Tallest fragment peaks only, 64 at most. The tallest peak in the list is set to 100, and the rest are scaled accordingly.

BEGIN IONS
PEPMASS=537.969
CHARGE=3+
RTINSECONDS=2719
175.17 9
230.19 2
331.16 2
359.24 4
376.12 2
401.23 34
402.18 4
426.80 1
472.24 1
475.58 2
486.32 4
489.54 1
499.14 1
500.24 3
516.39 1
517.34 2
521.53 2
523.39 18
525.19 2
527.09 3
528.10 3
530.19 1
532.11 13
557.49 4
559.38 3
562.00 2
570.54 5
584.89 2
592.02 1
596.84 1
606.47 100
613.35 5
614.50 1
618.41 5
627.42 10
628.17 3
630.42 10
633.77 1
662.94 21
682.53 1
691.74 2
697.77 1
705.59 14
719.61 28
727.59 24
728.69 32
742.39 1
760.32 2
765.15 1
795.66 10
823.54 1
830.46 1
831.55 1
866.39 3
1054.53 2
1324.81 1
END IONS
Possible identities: none found

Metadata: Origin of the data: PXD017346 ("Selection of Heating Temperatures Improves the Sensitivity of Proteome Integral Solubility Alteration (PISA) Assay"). In terms of species, the sample is from Homo sapiens. The sample: material: cell line lysate. The protein sample was treated with trypsin for digestion. Instrument: Orbitrap Fusion (fragmentation by CID). Low-resolution MS/MS; allow 0.5 m/z on fragment masses.